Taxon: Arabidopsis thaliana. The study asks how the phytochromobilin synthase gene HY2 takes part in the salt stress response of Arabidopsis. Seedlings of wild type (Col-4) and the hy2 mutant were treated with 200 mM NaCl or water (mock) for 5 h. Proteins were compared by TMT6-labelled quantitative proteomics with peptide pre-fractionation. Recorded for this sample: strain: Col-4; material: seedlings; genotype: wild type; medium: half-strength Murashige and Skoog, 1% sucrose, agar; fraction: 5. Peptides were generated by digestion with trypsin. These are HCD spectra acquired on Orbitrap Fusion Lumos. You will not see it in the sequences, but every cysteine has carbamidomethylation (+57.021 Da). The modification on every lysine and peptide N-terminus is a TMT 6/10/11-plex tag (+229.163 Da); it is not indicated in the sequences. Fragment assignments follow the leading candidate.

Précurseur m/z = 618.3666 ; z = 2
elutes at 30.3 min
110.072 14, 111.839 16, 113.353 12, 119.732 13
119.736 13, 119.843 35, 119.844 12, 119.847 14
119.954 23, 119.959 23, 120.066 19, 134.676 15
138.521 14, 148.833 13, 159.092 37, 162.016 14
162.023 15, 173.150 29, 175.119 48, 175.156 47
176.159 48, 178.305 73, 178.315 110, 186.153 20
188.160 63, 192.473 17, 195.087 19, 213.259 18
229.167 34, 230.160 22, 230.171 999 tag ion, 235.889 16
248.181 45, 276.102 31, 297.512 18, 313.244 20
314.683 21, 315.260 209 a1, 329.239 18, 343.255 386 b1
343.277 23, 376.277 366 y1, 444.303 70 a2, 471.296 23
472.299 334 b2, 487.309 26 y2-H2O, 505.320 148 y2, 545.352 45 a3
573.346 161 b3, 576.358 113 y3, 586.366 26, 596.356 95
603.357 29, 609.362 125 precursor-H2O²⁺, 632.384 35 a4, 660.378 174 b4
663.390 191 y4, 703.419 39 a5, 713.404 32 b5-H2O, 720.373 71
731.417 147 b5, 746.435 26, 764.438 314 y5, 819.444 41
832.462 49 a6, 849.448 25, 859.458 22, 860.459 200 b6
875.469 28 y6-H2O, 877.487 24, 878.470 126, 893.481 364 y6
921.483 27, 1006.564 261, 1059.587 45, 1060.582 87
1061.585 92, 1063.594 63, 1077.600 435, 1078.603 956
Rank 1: LETSAEK
Est. probability: 99%
PTMs: only the fixed ones
Formula: C48[13C]8H96N10[15N]2O18
Calculated mass: 1234.7175 Da
Mass error: +1.0 ppm
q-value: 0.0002
Measured neutral mass: 1234.719 Da
Order not fixed by the main ion series: none